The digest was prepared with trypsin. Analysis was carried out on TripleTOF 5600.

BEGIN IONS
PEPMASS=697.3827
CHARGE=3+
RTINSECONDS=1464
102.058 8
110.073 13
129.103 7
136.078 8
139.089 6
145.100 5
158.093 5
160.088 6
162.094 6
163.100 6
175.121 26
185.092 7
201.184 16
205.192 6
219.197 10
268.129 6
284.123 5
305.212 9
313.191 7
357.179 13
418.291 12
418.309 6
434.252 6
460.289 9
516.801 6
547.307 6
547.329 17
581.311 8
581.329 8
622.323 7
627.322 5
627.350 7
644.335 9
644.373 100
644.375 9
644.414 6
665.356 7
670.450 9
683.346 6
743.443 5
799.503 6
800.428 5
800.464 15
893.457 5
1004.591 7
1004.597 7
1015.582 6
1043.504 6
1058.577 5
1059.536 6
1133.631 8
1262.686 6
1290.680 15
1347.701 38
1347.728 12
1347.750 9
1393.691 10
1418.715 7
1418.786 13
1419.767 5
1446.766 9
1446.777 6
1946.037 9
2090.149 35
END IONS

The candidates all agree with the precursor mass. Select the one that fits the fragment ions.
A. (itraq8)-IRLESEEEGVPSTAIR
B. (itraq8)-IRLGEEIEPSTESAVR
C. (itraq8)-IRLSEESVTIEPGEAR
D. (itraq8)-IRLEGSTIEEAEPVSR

Final answer: A, (itraq8)-IRLESEEEGVPSTAIR. Number of matched b and y ions: 12 for A, 2 for B, 3 for C and 2 for D.

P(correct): 99%
Fragment matches: y_6 644.373, b_9 1347.701, p 2090.149, y_1 175.121, y_5 547.329, b_8 1290.680, y_8 800.464, a_10 1418.786, int(PSTA) 357.179, b_1 418.291, y_4 460.289, b_3-NH3 670.450, whole tag 305.212, b_7^2+ 581.329, int(PS) 185.092, b_9-H2O^2+ 665.356, y_6-NH3 627.350, a_8 1262.686, b_6^2+ 516.801, b_10 1446.777, b_6-NH3 1015.582, b_4-NH3 799.503, b_14-NH3^2+ 893.457, y_1-NH3 158.093, y_7 743.443